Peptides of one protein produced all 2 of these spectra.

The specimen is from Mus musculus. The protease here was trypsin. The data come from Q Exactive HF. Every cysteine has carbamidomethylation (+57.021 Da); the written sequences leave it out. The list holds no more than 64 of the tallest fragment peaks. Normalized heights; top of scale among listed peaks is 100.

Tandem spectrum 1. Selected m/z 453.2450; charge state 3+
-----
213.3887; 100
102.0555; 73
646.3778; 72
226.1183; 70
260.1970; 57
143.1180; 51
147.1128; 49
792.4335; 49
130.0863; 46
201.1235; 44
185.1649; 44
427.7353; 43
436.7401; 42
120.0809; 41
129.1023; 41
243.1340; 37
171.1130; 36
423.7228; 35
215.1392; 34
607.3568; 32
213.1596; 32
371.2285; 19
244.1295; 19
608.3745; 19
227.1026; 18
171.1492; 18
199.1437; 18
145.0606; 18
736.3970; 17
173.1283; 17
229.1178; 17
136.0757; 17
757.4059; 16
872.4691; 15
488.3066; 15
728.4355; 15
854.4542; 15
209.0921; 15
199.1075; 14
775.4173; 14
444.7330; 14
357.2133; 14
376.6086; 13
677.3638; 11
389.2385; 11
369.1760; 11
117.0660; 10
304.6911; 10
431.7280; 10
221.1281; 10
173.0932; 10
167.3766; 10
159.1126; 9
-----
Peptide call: GSVLEPEGTVEIK
Certainty: confident
Annotated peaks:
-----
213.3887; 100 unassigned
102.0555; 73 imm(E)
646.3778; 72 y6
226.1183; 70 b3-H2O
260.1970; 57 y2
143.1180; 51 unassigned
147.1128; 49 y1
792.4335; 49 unassigned
130.0863; 46 y1-NH3
201.1235; 44 unassigned
185.1649; 44 unassigned
427.7353; 43 y8-H2O^2+
436.7401; 42 y8^2+
120.0809; 41 unassigned
129.1023; 41 y1-H2O
243.1340; 37 unassigned
171.1130; 36 unassigned
423.7228; 35 unassigned
215.1392; 34 unassigned
607.3568; 32 unassigned
213.1596; 32 unassigned
371.2285; 19 y3-H2O
244.1295; 19 b3
608.3745; 19 unassigned
227.1026; 18 unassigned
171.1492; 18 unassigned
199.1437; 18 unassigned
145.0606; 18 b2
736.3970; 17 unassigned
173.1283; 17 unassigned
229.1178; 17 unassigned
136.0757; 17 unassigned
757.4059; 16 y7-H2O
872.4691; 15 y8
488.3066; 15 y4
728.4355; 15 unassigned
854.4542; 15 y8-H2O
209.0921; 15 unassigned
199.1075; 14 unassigned
775.4173; 14 y7
444.7330; 14 unassigned
357.2133; 14 b4
376.6086; 13 unassigned
677.3638; 11 unassigned
389.2385; 11 y3
369.1760; 11 unassigned
117.0660; 10 a2
304.6911; 10 unassigned
431.7280; 10 unassigned
221.1281; 10 unassigned
173.0932; 10 unassigned
167.3766; 10 unassigned
159.1126; 9 unassigned
-----

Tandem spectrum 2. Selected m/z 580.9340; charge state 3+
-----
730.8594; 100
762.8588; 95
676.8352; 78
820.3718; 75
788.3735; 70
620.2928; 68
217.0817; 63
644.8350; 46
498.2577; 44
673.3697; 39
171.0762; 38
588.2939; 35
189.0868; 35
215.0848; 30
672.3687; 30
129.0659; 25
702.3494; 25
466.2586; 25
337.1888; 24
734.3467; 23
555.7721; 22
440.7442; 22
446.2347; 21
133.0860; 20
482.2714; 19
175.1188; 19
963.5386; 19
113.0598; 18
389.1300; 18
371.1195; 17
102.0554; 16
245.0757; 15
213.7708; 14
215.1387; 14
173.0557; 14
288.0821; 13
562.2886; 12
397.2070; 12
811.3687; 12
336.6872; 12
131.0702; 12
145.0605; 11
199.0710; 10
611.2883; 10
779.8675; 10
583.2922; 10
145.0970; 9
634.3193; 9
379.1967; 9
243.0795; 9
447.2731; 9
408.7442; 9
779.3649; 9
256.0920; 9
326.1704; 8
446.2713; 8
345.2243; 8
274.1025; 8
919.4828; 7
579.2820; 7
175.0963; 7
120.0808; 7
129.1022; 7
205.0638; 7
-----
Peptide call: TDGDIEDDRLAAM[+15.9949]FR
Certainty: confident
Annotated peaks:
-----
730.8594; 100 y13-CH4SO^2+
762.8588; 95 y13^2+
676.8352; 78 y11^2+
820.3718; 75 y14^2+
788.3735; 70 y14-CH4SO^2+
620.2928; 68 y10^2+
217.0817; 63 b2
644.8350; 46 y11-CH4SO^2+
498.2577; 44 y8^2+
673.3697; 39 unassigned
171.0762; 38 unassigned
588.2939; 35 y10-CH4SO^2+
189.0868; 35 a2
215.0848; 30 unassigned
672.3687; 30 unassigned
129.0659; 25 unassigned
702.3494; 25 y12-CH4SO^2+
466.2586; 25 y8-CH4SO^2+
337.1888; 24 unassigned
734.3467; 23 y12^2+
555.7721; 22 y9^2+
440.7442; 22 y7^2+
446.2347; 21 unassigned
133.0860; 20 unassigned
482.2714; 19 unassigned
175.1188; 19 y1
963.5386; 19 unassigned
113.0598; 18 unassigned
389.1300; 18 b4
371.1195; 17 b4-H2O
102.0554; 16 imm(E)
245.0757; 15 ED internal
213.7708; 14 unassigned
215.1387; 14 unassigned
173.0557; 14 DG internal
288.0821; 13 DGD internal
562.2886; 12 unassigned
397.2070; 12 unassigned
811.3687; 12 y14-H2O^2+
336.6872; 12 unassigned
131.0702; 12 unassigned
145.0605; 11 DG-CO internal
199.0710; 10 b2-H2O
611.2883; 10 unassigned
779.8675; 10 unassigned
583.2922; 10 unassigned
145.0970; 9 unassigned
634.3193; 9 unassigned
379.1967; 9 unassigned
243.0795; 9 unassigned
447.2731; 9 unassigned
408.7442; 9 y7-CH4SO^2+
779.3649; 9 unassigned
256.0920; 9 b3-H2O
326.1704; 8 unassigned
446.2713; 8 unassigned
345.2243; 8 unassigned
274.1025; 8 b3
919.4828; 7 unassigned
579.2820; 7 unassigned
175.0963; 7 unassigned
120.0808; 7 imm(F)
129.1022; 7 unassigned
205.0638; 7 unassigned
-----

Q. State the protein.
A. Acetyl-CoA carboxylase 1 (Acaca, Q5SWU9).